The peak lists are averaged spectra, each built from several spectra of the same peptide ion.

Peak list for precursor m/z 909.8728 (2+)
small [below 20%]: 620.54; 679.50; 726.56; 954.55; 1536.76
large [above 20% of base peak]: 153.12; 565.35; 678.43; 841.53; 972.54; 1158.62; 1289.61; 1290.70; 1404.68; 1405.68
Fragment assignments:
565.35	y(5)
678.43	y(6) +L
841.53	y(7) +Y
972.54	y(8) +M
1158.62	y(9) +W
1289.61	y(10) +M
1404.68	y(11) +D
954.55	y(8)-H2O
679.50	y(6) M+1
1290.70	y(10) M+1
1405.68	y(11) M+1
Suggested sequence: GEPMDMWMYLSESDK (very high)
Matched intensity: 88% | Bonds covered: 7 of 14

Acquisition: Material from Zea mays was analysed. The spectra were recorded with HCD fragmentation. Fragment tolerance: 0.5 m/z.